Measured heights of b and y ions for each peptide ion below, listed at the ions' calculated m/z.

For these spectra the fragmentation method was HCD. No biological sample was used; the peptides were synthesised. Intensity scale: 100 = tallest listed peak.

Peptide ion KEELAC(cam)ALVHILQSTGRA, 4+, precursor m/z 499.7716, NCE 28
(202.616,1%) "y4^2"
(258.145,5%) "b2"
(286.158,5%) "b5^2"
(303.178,11%) "y3"
(310.162,1%) "y6^2"
(366.173,5%) "b6^2"
(387.187,4%) "b3"
(401.692,2%) "b7^2"
(404.225,14%) "y4"
(458.234,1%) "b8^2"
(475.926,7%) "y13^3"
(491.257,37%) "y5"
(491.775,14%) "y9^2"
(500.271,100%) "b4"
(541.309,15%) "y10^2"
(571.309,29%) "b5"
(576.298,11%) "b10^2"
(597.851,25%) "y11^2"
(619.316,7%) "y6"
(632.840,16%) "b11^2"
(633.370,40%) "y12^2"
(689.382,13%) "b12^2"
(713.385,17%) "y13^2"
(731.339,7%) "b6"
(732.400,6%) "y7"
(753.411,5%) "b13^2"
(796.927,1%) "b14^2"
(802.376,7%) "b7"
(845.484,4%) "y8"

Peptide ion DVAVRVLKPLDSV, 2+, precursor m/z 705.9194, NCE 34
(118.086,3%) "y1"
(205.118,12%) "y2"
(215.103,26%) "b2"
(286.140,21%) "b3"
(320.145,5%) "y3"
(320.692,1%) "b6^2"
(385.208,6%) "b4"
(433.229,3%) "y4"
(441.282,1%) "b8^2"
(489.808,22%) "b9^2"
(513.819,1%) "y9^2"
(530.282,60%) "y5"
(541.309,18%) "b5"
(546.350,12%) "b10^2"
(563.353,1%) "y10^2"
(598.872,8%) "y11^2"
(603.864,29%) "b11^2"
(640.378,14%) "b6"
(647.380,10%) "b12^2"
(648.406,16%) "y12^2"
(658.377,12%) "y6"
(753.462,45%) "b7"
(870.529,2%) "y8"
(881.557,100%) "b8"
(978.609,1%) "b9"
(1026.631,2%) "y9"
(1091.693,4%) "b10"
(1125.699,2%) "y10"
(1196.736,4%) "y11"
(1206.720,3%) "b11"

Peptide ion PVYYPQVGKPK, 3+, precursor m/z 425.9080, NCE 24
(147.113,4%) "y1"
(197.128,24%) "b2"
(215.145,3%) "y4^2"
(244.166,23%) "y2"
(264.679,13%) "y5^2"
(360.192,24%) "b3"
(372.261,3%) "y3"
(377.235,40%) "y7^2"
(429.282,100%) "y4"
(458.766,7%) "y8^2"
(523.255,71%) "b4"
(528.350,84%) "y5"
(540.298,37%) "y9^2"
(589.832,11%) "y10^2"
(620.308,15%) "b5"
(656.409,11%) "y6"
(748.366,31%) "b6"
(753.462,17%) "y7"
(916.525,2%) "y8"

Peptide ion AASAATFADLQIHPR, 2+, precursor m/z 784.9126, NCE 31
(143.081,21%) "b2"
(175.119,15%) "y1"
(230.114,48%) "b3"
(272.172,100%) "y2"
(301.151,42%) "b4"
(372.188,24%) "b5"
(409.231,72%) "y3"
(439.746,1%) "y7^2"
(473.235,13%) "b6"
(475.264,3%) "y8^2"
(522.315,26%) "y4"
(548.799,8%) "y9^2"
(599.322,14%) "y10^2"
(620.304,6%) "b7"
(634.841,12%) "y11^2"
(650.373,31%) "y5"
(670.359,7%) "y12^2"
(691.341,3%) "b8"
(713.875,11%) "y13^2"
(749.394,3%) "y14^2"
(763.457,56%) "y6"
(806.368,6%) "b9"
(878.484,61%) "y7"
(919.452,3%) "b10"
(949.521,97%) "y8"
(1047.510,3%) "b11"
(1096.590,88%) "y9"
(1160.595,2%) "b12"
(1197.637,94%) "y10"
(1268.675,42%) "y11"
(1297.654,8%) "b13"
(1339.712,9%) "y12"
(1426.744,5%) "y13"

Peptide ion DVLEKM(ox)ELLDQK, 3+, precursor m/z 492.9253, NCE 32
(147.113,34%) "y1"
(215.103,70%) "b2"
(275.171,75%) "y2"
(328.187,4%) "b3"
(390.198,46%) "y3"
(503.282,66%) "y4"
(510.773,56%) "y8^2"
(575.295,29%) "y9^2"
(616.366,23%) "y5"
(631.837,100%) "y10^2"
(745.409,26%) "y6"
(861.402,17%) "b7"
(892.444,37%) "y7"
(1020.539,18%) "y8"

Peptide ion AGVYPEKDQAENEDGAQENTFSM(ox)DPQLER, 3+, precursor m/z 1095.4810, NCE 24
(175.119,27%) "y1"
(228.134,37%) "b3"
(304.162,26%) "y2"
(391.198,21%) "b4"
(417.246,21%) "y3"
(488.250,2%) "b5"
(496.229,2%) "y8^2"
(569.763,2%) "y9^2"
(617.293,3%) "b6"
(620.287,3%) "y10^2"
(642.357,100%) "y5"
(651.802,2%) "b12^2"
(677.309,3%) "y11^2"
(716.323,7%) "b13^2"
(741.830,7%) "y12^2"
(745.388,2%) "b7"
(757.384,41%) "y6"
(773.836,3%) "b14^2"
(802.347,11%) "b15^2"
(805.859,15%) "y13^2"
(837.866,15%) "b16^2"
(841.378,4%) "y14^2"
(860.415,2%) "b8"
(869.889,9%) "y15^2"
(901.895,20%) "b17^2"
(904.419,26%) "y7"
(966.416,35%) "b18^2"
(988.473,13%) "b9"
(991.451,97%) "y8"
(1023.438,15%) "b19^2"
(1048.945,8%) "y18^2"
(1059.510,14%) "b10"
(1073.962,26%) "b20^2"
(1138.520,61%) "y9"
(1147.496,10%) "b21^2"
(1188.553,22%) "b11"
(1191.012,3%) "b22^2"
(1239.567,35%) "y10"
(1264.530,4%) "b23^2"
(1302.596,9%) "b12"
(1322.043,20%) "b24^2"
(1334.575,5%) "y23^2"
(1353.610,37%) "y11"
(1431.639,13%) "b13"
(1447.623,40%) "y25^2"
(1482.653,30%) "y12"
(1546.666,16%) "b14"
(1555.662,6%) "b28^2"
(1603.687,3%) "b15"
(1610.712,10%) "y13"
(1674.724,16%) "b16"
(1802.783,4%) "b17"

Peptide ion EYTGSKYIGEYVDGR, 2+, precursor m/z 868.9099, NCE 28
(232.140,100%) "y2"
(347.167,42%) "y3"
(609.299,12%) "y5"
(672.333,14%) "y12^2"
(722.857,50%) "y13^2"
(795.363,75%) "y7"
(804.389,14%) "y14^2"
(829.373,18%) "b7"
(908.447,43%) "y8"
(942.457,22%) "b8"
(1071.510,58%) "y9"
(1199.605,13%) "y10"
(1390.652,12%) "b12"
(1444.707,11%) "y13"
(1505.679,30%) "b13"

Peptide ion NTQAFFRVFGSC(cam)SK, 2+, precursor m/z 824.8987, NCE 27
(147.113,51%) "y1"
(216.098,39%) "b2"
(234.145,76%) "y2"
(344.156,40%) "b3"
(394.175,65%) "y3"
(415.194,41%) "b4"
(481.208,47%) "y4"
(538.229,100%) "y5"
(653.324,28%) "y11^2"
(685.297,64%) "y6"
(717.353,85%) "y12^2"
(767.877,71%) "y13^2"
(940.467,30%) "y8"
(964.500,50%) "b8"
(1087.535,45%) "y9"
(1111.568,84%) "b9"
(1168.590,20%) "b10"
(1234.604,72%) "y10"
(1255.622,49%) "b11"
(1305.641,94%) "y11"
(1415.652,62%) "b12"
(1433.699,39%) "y12"
(1502.685,35%) "b13"

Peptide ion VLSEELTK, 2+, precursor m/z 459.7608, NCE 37
(147.113,96%) "y1"
(213.160,11%) "b2"
(248.160,59%) "y2"
(361.245,36%) "y3"
(490.287,22%) "y4"
(619.330,10%) "y5"
(706.362,100%) "y6"
(819.446,36%) "y7"